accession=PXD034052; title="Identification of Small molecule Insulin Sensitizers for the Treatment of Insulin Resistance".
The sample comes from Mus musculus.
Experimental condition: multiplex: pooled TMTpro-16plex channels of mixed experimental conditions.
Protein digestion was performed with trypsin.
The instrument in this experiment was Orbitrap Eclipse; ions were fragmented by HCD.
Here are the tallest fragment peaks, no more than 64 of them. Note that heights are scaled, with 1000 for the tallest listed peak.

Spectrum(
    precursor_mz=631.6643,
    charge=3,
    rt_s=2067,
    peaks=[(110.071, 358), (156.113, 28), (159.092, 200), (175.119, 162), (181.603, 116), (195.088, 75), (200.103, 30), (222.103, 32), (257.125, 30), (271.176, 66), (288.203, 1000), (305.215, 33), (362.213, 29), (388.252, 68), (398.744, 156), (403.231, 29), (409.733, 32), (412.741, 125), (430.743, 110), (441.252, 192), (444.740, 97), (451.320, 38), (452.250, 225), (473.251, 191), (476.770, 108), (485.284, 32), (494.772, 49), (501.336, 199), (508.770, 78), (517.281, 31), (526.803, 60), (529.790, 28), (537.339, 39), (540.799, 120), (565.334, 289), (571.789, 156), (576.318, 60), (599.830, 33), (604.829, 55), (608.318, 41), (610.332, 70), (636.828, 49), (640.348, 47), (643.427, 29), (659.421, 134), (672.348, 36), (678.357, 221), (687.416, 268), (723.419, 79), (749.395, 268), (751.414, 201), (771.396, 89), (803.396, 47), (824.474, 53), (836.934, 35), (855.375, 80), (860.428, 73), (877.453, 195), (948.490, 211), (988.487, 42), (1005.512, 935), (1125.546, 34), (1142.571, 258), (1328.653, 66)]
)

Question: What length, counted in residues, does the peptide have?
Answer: 14 residues in total.

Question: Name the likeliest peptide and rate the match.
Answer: [+304.2071]-M[+15.9949]LWHGAQAGAFDLR
Probability correct: 0.99
Other contenders: none

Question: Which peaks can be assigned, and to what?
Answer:
- imm(H), 110.07
- imm(W), 159.09
- y1, 175.12
- internal-HG, 195.09
- internal-AQ, 200.10
- internal-GAQ, 257.13
- y2-NH3, 271.18
- y2, 288.20
- cleaved tag, 305.22
- y3, 403.23
- b4^2, 444.74
- b1, 452.25
- b5^2, 473.25
- b2-CH4SO, 501.34
- b6^2, 508.77
- a2, 537.34
- b2, 565.33
- y11^2, 571.79
- b8^2, 608.32
- parent-CH4SO^3, 610.33
- b9^2, 636.83
- b10^2, 672.35
- y6, 678.36
- b3-CH4SO, 687.42
- a3, 723.42
- y7, 749.40
- b3, 751.41
- b12^2, 803.40
- b4-CH4SO, 824.47
- y8-NH3, 860.43
- y8, 877.45
- y9, 948.49
- y10-NH3, 988.49
- y10, 1005.51
- y11-NH3, 1125.55
- y11, 1142.57
- y12, 1328.65

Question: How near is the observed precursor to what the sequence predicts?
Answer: The theoretical value, m/z 631.6635, yields a relative error of +1.2 ppm.

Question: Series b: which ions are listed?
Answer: b1, b2, b3, b4, b5, b6, b8, b9, b10 and b12.

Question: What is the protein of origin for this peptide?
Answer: Delta-aminolevulinic acid dehydratase (Alad, P10518), residues 284 to 297.